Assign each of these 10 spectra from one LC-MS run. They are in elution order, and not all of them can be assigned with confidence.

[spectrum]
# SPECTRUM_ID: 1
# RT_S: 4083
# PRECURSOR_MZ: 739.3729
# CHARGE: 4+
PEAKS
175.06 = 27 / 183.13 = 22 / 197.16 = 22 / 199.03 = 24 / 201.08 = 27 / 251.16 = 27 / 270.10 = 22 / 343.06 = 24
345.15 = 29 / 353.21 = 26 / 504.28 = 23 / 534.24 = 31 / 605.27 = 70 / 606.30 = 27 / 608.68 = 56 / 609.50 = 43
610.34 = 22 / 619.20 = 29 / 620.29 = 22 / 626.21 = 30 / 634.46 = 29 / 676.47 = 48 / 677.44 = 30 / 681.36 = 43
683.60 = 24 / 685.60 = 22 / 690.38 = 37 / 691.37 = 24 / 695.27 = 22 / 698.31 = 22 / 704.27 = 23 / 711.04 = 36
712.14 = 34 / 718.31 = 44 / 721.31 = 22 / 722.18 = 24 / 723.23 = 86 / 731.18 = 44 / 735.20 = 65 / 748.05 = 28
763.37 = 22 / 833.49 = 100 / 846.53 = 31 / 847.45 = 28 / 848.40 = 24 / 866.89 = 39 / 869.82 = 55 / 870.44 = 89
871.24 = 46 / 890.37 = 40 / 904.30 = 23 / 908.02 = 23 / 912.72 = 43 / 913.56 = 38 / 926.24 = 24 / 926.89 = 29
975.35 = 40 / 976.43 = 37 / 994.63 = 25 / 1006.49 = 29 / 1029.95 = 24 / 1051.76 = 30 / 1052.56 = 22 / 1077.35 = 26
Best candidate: DTQIHLDDALRSQEDLKEQLAMVER via the M+1 peak, probability 0.70; or DTQIHLDDALRSQ(deam)EDLKEQLAMVER, probability 0.10
Assigned peaks for the leading candidate: 870.44 is y22 3+ | 605.27 is y5 | 869.82 is b15 2+ | 718.31 is y6 | 731.18 is y12 2+ | 975.35 is y8 | 690.38 is b6-H2O | 711.04 is y18 3+ | 846.53 is y7 | 534.24 is y4 | 345.15 is b3 | 175.06 is y1 | 606.30 is y5 iso1 | 683.60 is b12 2+ | 926.24 is b16 2+ | 199.03 is b2-H2O

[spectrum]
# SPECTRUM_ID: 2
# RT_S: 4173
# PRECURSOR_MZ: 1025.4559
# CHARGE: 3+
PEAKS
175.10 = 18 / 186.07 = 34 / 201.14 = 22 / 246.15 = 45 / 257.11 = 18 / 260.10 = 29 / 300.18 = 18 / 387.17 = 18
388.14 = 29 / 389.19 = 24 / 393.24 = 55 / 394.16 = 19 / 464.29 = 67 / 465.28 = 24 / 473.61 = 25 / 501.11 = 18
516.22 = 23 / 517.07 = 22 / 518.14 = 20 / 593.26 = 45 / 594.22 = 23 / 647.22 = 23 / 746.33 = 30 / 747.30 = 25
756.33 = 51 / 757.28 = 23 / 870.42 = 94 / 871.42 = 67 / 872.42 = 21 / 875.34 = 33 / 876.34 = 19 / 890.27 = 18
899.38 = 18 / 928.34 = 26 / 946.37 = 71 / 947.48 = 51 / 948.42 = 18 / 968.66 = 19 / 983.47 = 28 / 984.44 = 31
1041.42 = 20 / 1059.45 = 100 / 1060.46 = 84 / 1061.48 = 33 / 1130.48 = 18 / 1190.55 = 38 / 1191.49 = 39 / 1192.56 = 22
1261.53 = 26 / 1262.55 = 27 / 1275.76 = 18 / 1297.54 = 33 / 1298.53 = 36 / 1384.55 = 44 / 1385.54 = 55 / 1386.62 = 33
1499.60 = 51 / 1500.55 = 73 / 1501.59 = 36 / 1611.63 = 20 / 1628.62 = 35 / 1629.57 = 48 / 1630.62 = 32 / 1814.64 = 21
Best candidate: MKEEEVEALMAGQEDSN(-nh3)GC(cam)INYEAFVK, probability 0.70
Assigned peaks: 1059.45 is b9 | 870.42 is y7 | 1060.46 is b9 iso1 | 946.37 is b8 | 871.42 is y7 iso1 | 464.29 is y4 | 393.24 is y3 | 756.33 is y6 | 947.48 is b8 iso1 | 1499.60 is y13 | 246.15 is y2 | 593.26 is y5 | 1384.55 is y12 | 1190.55 is b10 | 1628.62 is y14 | 1297.54 is y11 | 875.34 is b7 | 746.33 is b6 | 260.10 is b2 | 983.47 is y8 | 1261.53 is b11 | 928.34 is b8-H2O | 473.61 is b8 2+ | 465.28 is y4 iso1 | 757.28 is y6 iso1 | 594.22 is y5 iso1 | 647.22 is b5 | 1611.63 is y14-NH3 | 1041.42 is b9-H2O | 876.34 is b7 iso1 | 394.16 is y3 iso1 | 501.11 is b4-NH3

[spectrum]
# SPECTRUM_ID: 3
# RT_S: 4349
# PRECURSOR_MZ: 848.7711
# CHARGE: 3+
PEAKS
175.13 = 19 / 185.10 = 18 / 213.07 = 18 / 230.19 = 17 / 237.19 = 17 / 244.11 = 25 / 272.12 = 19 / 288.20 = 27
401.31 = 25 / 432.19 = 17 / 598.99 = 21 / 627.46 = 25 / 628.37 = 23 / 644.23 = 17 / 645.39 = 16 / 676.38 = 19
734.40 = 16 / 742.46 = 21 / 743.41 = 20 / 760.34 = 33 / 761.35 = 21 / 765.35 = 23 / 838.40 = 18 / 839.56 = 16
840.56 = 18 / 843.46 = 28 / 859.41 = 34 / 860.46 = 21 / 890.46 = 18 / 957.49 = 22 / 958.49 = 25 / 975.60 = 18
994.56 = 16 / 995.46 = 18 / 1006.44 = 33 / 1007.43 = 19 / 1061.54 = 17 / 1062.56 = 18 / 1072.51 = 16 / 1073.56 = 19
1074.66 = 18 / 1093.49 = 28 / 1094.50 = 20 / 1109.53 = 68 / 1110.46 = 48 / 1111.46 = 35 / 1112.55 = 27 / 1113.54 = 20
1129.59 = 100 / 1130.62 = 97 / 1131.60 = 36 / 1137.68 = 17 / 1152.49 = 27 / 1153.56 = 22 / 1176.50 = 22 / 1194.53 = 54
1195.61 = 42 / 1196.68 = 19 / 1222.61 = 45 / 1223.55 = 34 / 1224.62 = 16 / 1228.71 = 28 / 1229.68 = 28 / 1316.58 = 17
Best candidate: DGVLLRD(-h2o)DENLQTSFVDNVATLK, probability 0.40; or DGVLLRDD(-h2o)ENLQTSFVDNVATLK, probability 0.30; or DGVLLRDDE(-h2o)NLQTSFVDNVATLK, probability 0.10; or D(-h2o)GVLLRDDENLQTSFVDNVATLK, probability 0.05
Assigned peaks for the leading candidate: 1109.53 is b10 | 1194.53 is y11 | 1110.46 is b10 iso1 | 1222.61 is b11 | 1195.61 is y11 iso1 | 1223.55 is b11 iso1 | 859.41 is y8 | 760.34 is y7 | 1006.44 is y9 | 1093.49 is y10 | 843.46 is b15 2+ | 244.11 is a3 | 860.46 is y8 iso1 | 761.35 is y7 iso1 | 1094.50 is y10 iso1 | 272.12 is b3 | 995.46 is b9 | 838.40 is a8 | 432.19 is y4 | 734.40 is b7-NH3

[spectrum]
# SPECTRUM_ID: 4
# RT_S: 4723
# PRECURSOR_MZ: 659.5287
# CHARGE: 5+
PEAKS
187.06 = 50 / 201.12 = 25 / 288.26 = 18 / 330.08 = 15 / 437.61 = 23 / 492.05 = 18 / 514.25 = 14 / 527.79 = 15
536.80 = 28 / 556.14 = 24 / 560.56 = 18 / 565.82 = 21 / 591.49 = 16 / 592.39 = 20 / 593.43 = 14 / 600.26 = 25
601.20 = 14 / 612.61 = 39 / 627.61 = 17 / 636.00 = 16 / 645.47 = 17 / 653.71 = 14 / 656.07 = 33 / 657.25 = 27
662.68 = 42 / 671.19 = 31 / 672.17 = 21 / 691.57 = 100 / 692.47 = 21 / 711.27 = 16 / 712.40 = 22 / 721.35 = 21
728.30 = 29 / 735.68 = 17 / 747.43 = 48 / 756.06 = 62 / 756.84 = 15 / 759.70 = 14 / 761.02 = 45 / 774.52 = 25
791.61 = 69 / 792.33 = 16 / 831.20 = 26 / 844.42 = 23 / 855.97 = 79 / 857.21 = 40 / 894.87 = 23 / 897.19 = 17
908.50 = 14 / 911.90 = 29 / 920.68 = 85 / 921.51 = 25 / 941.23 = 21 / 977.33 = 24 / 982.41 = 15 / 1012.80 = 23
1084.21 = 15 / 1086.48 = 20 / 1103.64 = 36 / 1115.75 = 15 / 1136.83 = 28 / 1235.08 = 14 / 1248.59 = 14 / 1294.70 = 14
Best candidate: QLEAEKMELQ(-nh3)SALEEAEASLEHEEGKILR, probability 0.55; or Q(-nh3)LEAEKMELQSALEEAEASLEHEEGKILR, probability 0.15
Assigned peaks for the leading candidate: 691.57 is y12 2+ | 920.68 is y16 2+ | 855.97 is y15 2+ | 791.61 is y14 2+ | 756.06 is y13 2+ | 612.61 is y10 2+ | 671.19 is b12 2+ | 536.80 is b9 2+ | 201.12 is y3 2+ | 977.33 is y17 2+ | 844.42 is y7 | 1012.80 is y18 2+ | 592.39 is b10 2+ | 288.26 is y2 | 636.00 is b11 2+ | 792.33 is b14 2+

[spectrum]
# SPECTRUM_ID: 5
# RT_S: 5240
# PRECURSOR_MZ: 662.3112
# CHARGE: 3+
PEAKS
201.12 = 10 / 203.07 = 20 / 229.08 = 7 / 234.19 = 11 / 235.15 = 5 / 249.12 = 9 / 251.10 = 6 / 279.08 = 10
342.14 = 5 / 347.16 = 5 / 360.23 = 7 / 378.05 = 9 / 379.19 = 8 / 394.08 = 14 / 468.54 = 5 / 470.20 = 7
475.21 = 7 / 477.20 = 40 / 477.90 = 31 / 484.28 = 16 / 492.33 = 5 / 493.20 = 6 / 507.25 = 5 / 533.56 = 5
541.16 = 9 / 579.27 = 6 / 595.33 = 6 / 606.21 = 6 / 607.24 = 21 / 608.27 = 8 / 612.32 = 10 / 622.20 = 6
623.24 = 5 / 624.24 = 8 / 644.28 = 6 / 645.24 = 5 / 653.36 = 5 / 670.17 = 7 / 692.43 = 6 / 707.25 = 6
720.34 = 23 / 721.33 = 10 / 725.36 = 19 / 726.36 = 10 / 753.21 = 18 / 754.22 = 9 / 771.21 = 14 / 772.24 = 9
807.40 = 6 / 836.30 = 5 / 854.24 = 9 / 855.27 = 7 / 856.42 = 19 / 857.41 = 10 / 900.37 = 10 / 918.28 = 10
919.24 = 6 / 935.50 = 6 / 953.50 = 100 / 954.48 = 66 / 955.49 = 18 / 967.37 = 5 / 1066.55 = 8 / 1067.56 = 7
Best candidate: M(ox)MDFETFLPMLQHISK via the M+1 peak, probability 0.75
Assigned peaks: 953.50 is y8 | 954.48 is y8 iso1 | 477.20 is y8 2+ | 607.24 is y10 2+ or y15-H2O 3+ | 856.42 is y7 | 725.36 is y6 | 753.21 is b6-H2O | 484.28 is y4 | 771.21 is b6 | 394.08 is b3 | 234.19 is y2 | 726.36 is y6 iso1 | 857.41 is y7 iso1 | 900.37 is b7-H2O | 279.08 is b2 | 918.28 is b7 | 612.32 is y5 | 541.16 is b4 | 754.22 is b6-H2O iso1 | 772.24 is b6 iso1 | 1066.55 is y9 | 670.17 is b5 | 1067.56 is y9 iso1 | 919.24 is b7 iso1 | 595.33 is y5-NH3 | 251.10 is a2 | 935.50 is y8-H2O | 347.16 is y3 | 507.25 is b8-H2O 2+

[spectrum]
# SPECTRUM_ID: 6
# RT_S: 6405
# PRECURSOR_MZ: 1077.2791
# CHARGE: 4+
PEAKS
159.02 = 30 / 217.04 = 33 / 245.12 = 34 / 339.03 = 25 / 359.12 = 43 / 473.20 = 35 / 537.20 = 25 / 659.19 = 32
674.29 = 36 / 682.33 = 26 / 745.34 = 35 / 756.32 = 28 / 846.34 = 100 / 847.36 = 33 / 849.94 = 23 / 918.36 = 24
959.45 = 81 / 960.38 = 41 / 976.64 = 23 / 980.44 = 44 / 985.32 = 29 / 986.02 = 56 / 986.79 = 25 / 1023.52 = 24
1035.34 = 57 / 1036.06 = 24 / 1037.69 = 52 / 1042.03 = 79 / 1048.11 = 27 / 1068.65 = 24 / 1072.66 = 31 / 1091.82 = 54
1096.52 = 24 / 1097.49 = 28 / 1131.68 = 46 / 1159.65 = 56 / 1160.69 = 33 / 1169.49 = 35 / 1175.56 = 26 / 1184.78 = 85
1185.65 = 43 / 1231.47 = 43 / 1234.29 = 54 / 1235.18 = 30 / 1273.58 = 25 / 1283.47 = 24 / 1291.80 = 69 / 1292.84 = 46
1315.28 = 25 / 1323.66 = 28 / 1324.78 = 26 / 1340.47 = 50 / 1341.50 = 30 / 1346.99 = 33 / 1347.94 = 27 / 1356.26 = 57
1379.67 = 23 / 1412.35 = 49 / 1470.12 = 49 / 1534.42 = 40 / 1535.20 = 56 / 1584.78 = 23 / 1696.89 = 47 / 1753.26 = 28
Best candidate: none found

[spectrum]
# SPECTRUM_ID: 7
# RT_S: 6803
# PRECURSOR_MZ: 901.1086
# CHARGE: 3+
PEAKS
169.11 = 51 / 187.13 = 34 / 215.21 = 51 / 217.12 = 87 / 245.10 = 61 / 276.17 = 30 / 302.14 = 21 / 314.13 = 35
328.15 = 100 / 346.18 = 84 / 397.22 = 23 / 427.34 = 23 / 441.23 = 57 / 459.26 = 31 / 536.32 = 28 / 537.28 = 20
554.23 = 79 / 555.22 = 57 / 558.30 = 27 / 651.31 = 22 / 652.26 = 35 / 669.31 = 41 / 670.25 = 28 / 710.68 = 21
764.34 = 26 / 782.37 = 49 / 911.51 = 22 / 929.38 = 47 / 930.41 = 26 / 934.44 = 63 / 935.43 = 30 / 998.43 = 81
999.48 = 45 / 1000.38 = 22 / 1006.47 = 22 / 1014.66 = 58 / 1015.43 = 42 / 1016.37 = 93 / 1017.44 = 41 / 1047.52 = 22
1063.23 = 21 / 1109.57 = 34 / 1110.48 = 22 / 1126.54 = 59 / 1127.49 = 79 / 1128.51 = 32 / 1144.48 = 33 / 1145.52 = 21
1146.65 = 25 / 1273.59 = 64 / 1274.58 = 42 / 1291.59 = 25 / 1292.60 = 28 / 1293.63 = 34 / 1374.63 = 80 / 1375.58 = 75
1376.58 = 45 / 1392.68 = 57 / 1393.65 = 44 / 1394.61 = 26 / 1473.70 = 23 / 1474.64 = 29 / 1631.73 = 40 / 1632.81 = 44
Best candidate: none found

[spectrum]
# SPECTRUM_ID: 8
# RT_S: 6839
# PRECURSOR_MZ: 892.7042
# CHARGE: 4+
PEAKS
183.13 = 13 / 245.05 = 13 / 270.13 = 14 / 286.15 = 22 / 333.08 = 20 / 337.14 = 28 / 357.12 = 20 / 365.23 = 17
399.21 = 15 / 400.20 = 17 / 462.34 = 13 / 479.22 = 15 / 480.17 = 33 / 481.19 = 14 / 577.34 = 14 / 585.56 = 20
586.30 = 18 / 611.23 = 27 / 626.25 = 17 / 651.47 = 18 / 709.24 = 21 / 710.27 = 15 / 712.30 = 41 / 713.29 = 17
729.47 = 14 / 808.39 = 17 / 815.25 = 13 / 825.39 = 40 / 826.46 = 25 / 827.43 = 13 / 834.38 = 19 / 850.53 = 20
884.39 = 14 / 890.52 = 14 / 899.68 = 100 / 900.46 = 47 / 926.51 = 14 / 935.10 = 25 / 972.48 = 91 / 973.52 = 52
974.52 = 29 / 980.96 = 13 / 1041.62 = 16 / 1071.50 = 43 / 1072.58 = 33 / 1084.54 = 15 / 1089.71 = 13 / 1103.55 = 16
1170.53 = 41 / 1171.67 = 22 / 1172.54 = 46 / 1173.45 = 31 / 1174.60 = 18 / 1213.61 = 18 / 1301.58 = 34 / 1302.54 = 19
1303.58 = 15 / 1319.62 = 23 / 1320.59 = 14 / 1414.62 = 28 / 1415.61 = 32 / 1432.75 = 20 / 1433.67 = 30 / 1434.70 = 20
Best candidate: VNVKNEEIDEMIK(fo)EAPGPINFTVFLTMFGEK, probability 0.90
Mods: formylation on K13; Elemental formula: C161H251N37O50S2; Calculated monoisotopic mass: 3566.7677 Da; Mass error: +5.6 ppm; Residues whose order the peaks leave open: V1-I8, K13-E14, P16-I19, G29-K31
Assigned peaks: 899.68 is y16 2+ | 972.48 is y8 | 973.52 is y8 iso1 | 1172.54 is y10 | 1071.50 is y9 | 712.30 is y6 | 1170.53 is b10 | 825.39 is y7 | 1301.58 is b11 | 1072.58 is y9 iso1 | 480.17 is y4 | 1173.45 is y10 iso1 | 1433.67 is y12 | 1414.62 is b12 | 611.23 is y5 | 935.10 is y17 2+ | 826.46 is y7 iso1 | 1319.62 is y11 | 1171.67 is b10 iso1 | 850.53 is b14 2+ | 1434.70 is y12 iso1 | 333.08 is y3 | 1302.54 is b11 iso1 | 651.47 is b11 2+ | 808.39 is y7-NH3 | 713.29 is y6 iso1 | 1041.62 is b9 | 926.51 is b8 | 481.19 is y4 iso1 | 890.52 is y16-H2O 2+ | 1320.59 is y11 iso1

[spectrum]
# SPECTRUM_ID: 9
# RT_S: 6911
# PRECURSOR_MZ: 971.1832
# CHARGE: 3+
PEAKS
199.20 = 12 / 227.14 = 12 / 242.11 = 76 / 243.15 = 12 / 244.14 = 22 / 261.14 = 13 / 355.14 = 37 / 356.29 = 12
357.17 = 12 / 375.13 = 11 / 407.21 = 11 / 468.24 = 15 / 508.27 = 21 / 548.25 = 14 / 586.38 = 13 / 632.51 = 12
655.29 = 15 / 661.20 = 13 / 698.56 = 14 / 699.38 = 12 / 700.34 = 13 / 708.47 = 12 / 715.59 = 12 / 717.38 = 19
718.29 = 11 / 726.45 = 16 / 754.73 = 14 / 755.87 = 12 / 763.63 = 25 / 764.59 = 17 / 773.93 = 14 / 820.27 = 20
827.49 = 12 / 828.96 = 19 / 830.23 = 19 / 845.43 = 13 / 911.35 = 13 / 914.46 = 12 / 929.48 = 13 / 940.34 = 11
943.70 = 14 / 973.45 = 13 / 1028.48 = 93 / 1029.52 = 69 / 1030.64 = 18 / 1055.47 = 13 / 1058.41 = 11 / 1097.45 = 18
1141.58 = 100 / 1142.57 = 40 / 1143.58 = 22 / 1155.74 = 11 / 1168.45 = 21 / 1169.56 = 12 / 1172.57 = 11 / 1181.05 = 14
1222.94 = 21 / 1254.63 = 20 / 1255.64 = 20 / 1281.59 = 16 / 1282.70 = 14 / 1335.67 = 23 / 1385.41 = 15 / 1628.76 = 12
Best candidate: IQLINNMLDKVNEMIIGGGMAFTFLK via the M+1 peak, probability 0.90
Mods: none; Elemental formula: C131H216N32O36S3; Calculated monoisotopic mass: 2909.5217 Da; Residues whose order the peaks leave open: I1-Q2, N5-M7, L8-D9, K10-V11, N12-E13, G19-M20, F24-K26
Assigned peaks: 1141.58 is y11 | 1028.48 is y10 | 242.11 is b2 | 1029.52 is y10 iso1 | 1142.57 is y11 iso1 | 355.14 is b3 | 763.63 is b13 2+ | 1335.67 is y24 2+ | 508.27 is y4 | 1254.63 is y12 | 828.96 is b14 2+ | 726.45 is y6 | 468.24 is b4 | 655.29 is y5 | 1055.47 is b9 | 914.46 is y8 | 356.29 is b3 iso1 | 827.49 is b7 | 1628.76 is y15 | 407.21 is y3

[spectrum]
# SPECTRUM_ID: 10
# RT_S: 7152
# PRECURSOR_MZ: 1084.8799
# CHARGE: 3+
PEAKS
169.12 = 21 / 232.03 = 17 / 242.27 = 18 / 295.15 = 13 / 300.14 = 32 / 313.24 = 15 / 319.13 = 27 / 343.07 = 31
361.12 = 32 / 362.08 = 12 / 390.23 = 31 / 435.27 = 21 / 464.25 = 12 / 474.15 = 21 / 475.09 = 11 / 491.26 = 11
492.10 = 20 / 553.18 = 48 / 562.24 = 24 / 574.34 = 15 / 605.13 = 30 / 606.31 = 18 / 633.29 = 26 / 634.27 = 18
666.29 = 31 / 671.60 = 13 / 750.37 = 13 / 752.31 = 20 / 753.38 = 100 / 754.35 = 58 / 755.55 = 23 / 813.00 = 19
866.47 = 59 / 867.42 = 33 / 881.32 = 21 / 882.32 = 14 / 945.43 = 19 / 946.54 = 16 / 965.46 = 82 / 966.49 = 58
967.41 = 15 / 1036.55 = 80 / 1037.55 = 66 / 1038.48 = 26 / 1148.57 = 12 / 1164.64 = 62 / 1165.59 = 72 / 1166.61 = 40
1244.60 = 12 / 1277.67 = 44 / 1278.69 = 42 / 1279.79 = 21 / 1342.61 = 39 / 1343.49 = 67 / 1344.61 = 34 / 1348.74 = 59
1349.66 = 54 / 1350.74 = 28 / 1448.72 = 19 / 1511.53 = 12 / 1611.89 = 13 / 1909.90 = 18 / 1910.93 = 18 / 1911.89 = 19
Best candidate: MTQIMFETFNVPAMYVAIQ(deam)AVLSLYASGR, probability 0.70; or MTQIMFETFNVPAMYVAIQAVLSLYASGR via the M+1 peak, probability 0.15
Assigned peaks for the leading candidate: 753.38 is y7 | 965.46 is y9 | 1036.55 is y10 | 1165.59 is y11 | 1037.55 is y10 iso1 | 866.47 is y8 | 754.35 is y7 iso1 | 966.49 is y9 iso1 | 553.18 is y5 | 1278.69 is y12 | 1166.61 is y11 iso1 | 1342.61 is b11 | 867.42 is y8 iso1 | 361.12 is b3 | 343.07 is b3-H2O | 666.29 is y6 | 390.23 is y4 | 605.13 is b5 | 319.13 is y3 | 474.15 is b4 | 1279.79 is y12 iso1 | 881.32 is b7 | 752.31 is b6 | 1448.72 is y14 | 232.03 is y2 | 882.32 is b7 iso1 | 1611.89 is y15 | 1511.53 is b27 2+ | 1148.57 is y11-NH3

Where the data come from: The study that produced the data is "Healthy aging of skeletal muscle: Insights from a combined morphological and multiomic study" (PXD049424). The material is from Homo sapiens. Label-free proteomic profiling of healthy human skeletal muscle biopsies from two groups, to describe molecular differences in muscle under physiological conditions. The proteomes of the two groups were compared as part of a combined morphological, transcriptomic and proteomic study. Digestion was done with trypsin. Fragmentation by HCD; spectra measured on Orbitrap Fusion Lumos. Low-resolution MS/MS; allow 0.5 m/z on fragment masses.